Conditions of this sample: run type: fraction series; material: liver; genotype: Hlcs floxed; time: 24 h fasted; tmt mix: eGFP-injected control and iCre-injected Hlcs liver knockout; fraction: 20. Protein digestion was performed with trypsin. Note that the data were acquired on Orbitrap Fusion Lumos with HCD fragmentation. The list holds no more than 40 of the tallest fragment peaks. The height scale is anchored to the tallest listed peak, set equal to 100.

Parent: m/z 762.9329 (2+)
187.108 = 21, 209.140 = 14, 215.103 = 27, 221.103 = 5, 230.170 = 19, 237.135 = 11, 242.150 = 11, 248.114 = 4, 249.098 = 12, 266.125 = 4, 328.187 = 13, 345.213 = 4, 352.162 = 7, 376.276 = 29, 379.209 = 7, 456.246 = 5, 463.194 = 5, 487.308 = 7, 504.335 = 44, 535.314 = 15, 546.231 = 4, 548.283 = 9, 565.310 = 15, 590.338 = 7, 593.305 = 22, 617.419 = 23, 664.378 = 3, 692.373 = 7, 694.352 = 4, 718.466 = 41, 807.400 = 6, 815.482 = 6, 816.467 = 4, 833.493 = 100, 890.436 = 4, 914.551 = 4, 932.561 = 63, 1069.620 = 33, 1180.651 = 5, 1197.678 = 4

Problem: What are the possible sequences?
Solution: DVLQHVDTIQK(tmt) 0.99

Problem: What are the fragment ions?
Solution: y5 at 833.493, y6 at 932.561, y2 at 504.335, y4 at 718.466, y7 at 1069.620, y1 at 376.276, b2 at 215.103, y3 at 617.419, b5 at 593.305, a2 at 187.108, tag ion at 230.170, a5 at 565.310, y7^2+ at 535.314, internal-HV-28 at 209.140, b3 at 328.187, internal-LQ at 242.150, internal-HV at 237.135, b6 at 692.373, y2-17 at 487.308, y8-18^2+ at 590.338, internal-LQH at 379.209, internal-HVD at 352.162, y5-18 at 815.482, b7 at 807.400, y8-17 at 1180.651, b4 at 456.246, y5-17 at 816.467, internal-QH at 266.125, y8 at 1197.678, y6-18 at 914.551, b8-18 at 890.436, a6 at 664.378

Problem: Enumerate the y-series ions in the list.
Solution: y1, y2, y3, y4, y5, y6, y7 and y8.